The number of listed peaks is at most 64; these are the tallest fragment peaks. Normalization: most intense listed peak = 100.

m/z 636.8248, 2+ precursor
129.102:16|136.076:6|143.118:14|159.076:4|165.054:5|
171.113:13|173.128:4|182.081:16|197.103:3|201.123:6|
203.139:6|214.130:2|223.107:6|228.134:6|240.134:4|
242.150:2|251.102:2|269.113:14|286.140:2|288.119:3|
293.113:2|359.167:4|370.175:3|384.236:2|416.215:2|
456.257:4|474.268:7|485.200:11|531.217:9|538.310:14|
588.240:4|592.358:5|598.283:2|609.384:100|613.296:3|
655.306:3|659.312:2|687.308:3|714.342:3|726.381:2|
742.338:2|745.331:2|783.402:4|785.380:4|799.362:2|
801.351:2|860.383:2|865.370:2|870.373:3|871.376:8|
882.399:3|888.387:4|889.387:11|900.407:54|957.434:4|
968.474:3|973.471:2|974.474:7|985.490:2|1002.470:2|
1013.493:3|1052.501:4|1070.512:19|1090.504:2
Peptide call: TGEKPSNADIGLA (confident)
Monoisotopic mass: 1271.6357 Da; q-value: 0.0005; Protein's organism: Caenorhabditis elegans
Annotation: b2 (159.08) | y2 (203.14) | y3-H2O (242.15) | internal DIG (286.14) | b3 (288.12) | internal PSNA (370.18) | b4 (416.22) | internal PSNAD (485.20) | internal PSNADI (598.28) | b7 (714.34) | b8 (785.38) | b9-H2O (882.40) | b9 (900.41) | a10 (985.49) | b10 (1013.49) | b11-H2O (1052.50) | b11 (1070.51)

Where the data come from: The sample comes from Caenorhabditis elegans. Recorded for this sample: strain: syp-4::ha(ie29); gfp::cosa-1(meIs8); genotype: HA-tagged SYP-4, GFP-tagged COSA-1; material: meiotic nuclei from germline; time: young adult (48 hours after L1); medium: peptone-enriched nematode growth medium with E. coli OP50; treatment: bait: anti-HA antibody (SYP-4::HA); extract: anti-HA immunoprecipitation, in-gel digestion. Proteolysis was carried out with chymotrypsin.